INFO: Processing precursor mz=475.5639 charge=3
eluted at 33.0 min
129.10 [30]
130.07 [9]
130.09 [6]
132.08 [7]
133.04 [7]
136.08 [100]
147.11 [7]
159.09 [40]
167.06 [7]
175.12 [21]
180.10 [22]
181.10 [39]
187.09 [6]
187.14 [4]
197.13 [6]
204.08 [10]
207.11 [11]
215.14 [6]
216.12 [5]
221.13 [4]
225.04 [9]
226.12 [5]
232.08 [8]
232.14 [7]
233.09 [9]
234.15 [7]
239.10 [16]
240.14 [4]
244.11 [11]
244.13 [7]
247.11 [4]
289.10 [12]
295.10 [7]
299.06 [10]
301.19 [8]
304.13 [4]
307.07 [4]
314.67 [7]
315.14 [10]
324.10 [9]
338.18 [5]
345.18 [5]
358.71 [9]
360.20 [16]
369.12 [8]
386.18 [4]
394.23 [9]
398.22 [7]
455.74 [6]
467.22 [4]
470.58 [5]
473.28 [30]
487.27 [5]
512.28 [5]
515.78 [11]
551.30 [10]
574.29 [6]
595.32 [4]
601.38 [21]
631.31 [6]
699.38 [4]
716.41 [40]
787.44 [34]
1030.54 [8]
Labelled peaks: 175.12 y1+ +R; 232.14 y2+ +G; 360.20 y3+ +Q; 473.28 y4+ +I; 601.38 y5+ +K; 301.19 y5++; 716.41 y6+ +D; 358.71 y6++; 787.44 y7+ +A; 394.23 y7++; 487.27 y8++ +W; 1030.54 y9+ +G; 515.78 y9++; 551.30 y10++ +A; 631.31 y11++ +C(cam); 324.10 b2+ +YC(cam); 699.38 y6-NH3+; 204.08 internal C(cam)A-CO; 216.12 internal GW-CO; 232.08 internal C(cam)A; 244.11 internal GW; 244.13 internal DK; 289.10 internal C(cam)AG; 386.18 internal AGWA; 133.04 immonium C(cam); 136.08 immonium Y; 159.09 immonium W
Likeliest peptide: YC(cam)AGWADKIQGR (prob. 99%)
Mods: carbamidomethylation on C2 | Elemental formula: C62H93N19O18S | Precursor error: +2.2 ppm | Intensity explained: 59% | Bond coverage: 11 of 11 | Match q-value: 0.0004 | Species: Homo sapiens | Observed mass: 1423.670 Da

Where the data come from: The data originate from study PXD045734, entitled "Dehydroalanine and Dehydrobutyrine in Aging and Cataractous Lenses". The material is from Homo sapiens. Recorded for this sample: material: lens fiber cells; extract: urea-soluble fraction; lens region: inner nucleus. Digested with trypsin. Fragmentation by HCD; spectra measured on Q Exactive.